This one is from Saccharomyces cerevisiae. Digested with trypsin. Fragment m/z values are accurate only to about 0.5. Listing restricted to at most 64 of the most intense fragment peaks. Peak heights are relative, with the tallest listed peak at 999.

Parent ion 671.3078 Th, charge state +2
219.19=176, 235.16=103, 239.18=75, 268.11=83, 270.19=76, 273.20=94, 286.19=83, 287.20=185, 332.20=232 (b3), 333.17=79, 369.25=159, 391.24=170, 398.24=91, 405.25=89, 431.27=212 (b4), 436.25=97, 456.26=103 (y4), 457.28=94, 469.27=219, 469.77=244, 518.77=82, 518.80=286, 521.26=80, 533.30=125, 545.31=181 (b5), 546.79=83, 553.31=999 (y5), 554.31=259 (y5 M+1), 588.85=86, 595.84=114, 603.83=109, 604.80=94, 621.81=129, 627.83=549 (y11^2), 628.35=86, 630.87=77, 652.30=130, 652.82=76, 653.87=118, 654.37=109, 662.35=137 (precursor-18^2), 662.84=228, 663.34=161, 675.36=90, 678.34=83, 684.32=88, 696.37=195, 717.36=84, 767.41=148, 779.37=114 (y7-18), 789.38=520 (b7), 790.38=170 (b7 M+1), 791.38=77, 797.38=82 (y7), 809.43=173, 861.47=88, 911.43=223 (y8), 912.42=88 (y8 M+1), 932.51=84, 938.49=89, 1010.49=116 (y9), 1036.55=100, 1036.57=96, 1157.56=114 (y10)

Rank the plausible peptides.
SPFVNEDPHSNV, probability 99%

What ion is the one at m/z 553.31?
The peak at m/z 553.31 belongs to y5, i.e. the last 5 residues (PHSNV), charge 1+.

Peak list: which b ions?
b3, b4, b5 and b7.

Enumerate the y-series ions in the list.
y4, y5, y7, y8, y9, y10 and y11.

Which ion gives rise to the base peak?
m/z 553.31 is due to y5, that is, the last 5 residues (PHSNV), charge 1+.